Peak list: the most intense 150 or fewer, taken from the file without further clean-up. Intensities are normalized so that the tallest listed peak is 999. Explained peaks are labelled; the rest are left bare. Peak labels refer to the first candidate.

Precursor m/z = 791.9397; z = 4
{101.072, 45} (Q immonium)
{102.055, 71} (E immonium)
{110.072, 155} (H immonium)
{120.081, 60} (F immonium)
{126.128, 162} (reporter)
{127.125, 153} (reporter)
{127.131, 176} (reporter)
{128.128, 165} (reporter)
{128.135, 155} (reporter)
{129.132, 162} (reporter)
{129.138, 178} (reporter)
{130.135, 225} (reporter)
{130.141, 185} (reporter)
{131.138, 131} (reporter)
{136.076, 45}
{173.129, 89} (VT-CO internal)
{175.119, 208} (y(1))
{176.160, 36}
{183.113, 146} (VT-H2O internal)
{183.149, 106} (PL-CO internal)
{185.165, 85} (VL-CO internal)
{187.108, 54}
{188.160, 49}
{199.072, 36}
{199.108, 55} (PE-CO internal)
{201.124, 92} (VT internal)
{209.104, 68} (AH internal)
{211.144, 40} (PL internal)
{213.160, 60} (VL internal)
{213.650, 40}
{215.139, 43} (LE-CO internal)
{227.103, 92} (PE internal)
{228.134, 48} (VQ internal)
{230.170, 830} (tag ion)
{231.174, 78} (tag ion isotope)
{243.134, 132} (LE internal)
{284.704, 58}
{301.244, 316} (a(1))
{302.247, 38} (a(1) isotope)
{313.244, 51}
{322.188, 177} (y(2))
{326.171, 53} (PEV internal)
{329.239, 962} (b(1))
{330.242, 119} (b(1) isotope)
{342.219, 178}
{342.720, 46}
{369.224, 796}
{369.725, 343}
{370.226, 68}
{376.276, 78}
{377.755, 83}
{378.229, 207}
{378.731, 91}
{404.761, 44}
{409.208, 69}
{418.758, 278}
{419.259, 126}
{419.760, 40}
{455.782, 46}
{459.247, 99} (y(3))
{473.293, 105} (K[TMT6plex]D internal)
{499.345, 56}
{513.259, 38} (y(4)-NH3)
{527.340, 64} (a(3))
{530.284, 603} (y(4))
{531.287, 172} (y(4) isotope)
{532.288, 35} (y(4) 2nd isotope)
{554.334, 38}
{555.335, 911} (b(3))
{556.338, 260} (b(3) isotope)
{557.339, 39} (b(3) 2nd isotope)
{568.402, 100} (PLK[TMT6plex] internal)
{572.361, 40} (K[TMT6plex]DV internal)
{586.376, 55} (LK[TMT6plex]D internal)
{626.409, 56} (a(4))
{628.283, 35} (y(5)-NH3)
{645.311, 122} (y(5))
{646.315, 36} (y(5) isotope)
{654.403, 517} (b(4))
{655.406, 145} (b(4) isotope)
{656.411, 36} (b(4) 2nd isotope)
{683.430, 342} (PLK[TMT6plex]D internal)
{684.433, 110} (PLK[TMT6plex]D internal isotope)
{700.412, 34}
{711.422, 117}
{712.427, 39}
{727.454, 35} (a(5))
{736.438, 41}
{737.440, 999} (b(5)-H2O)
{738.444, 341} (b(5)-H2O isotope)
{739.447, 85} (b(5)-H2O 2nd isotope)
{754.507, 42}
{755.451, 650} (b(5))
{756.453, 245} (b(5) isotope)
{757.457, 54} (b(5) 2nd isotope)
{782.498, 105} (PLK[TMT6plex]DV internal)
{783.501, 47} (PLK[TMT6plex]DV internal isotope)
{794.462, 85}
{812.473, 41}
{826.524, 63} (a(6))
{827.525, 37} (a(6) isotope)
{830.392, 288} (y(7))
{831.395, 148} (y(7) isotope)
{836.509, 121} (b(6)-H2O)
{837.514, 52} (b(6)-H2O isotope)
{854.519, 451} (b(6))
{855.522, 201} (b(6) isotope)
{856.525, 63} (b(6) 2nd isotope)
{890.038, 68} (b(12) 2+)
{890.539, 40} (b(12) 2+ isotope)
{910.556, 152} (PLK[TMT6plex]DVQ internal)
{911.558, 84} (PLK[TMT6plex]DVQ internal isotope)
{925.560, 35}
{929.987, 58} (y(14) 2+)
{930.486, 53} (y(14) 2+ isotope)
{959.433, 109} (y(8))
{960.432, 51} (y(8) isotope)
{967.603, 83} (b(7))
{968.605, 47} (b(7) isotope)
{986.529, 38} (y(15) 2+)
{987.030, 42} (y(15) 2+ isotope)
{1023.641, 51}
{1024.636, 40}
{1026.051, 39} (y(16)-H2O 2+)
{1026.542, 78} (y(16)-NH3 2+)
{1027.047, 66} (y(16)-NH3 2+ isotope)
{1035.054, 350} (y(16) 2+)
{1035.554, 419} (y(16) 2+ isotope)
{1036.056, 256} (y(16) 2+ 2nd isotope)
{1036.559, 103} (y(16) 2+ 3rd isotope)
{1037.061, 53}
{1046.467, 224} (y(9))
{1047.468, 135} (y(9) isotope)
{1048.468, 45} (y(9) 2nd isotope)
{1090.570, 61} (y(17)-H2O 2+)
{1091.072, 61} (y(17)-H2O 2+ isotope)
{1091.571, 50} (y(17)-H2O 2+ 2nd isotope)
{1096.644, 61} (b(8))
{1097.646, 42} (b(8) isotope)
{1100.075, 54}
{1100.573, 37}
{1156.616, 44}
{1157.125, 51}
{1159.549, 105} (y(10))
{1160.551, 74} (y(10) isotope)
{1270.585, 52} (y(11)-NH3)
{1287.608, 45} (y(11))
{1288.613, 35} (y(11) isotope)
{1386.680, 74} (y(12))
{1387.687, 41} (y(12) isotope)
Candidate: [TMT6plex]-VPEVTVLEPLK[TMT6plex]DVQLSEGQDAHFR (prob. 99%)
Calculated monoisotopic mass: 3163.7283 Da
Intensity explained: 82%
Cleavages seen: 20 of 23
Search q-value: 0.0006
From protein: Obscurin (Obscn, A2AAJ9)
Protein positions: 5193-5216

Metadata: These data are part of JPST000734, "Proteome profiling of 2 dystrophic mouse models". Sample species: Mus musculus. The sample: strain: C57BL/6 background; material: tibialis anterior muscle; health: mixed: healthy and Duchenne muscular dystrophy models; time: 80 weeks of age; multiplexed genotypes: wild type, mdx, mdx52 (3 mice each); fraction: IEF fraction 46. Digested with trypsin. The instrument was Q Exactive, and the fragmentation method was HCD.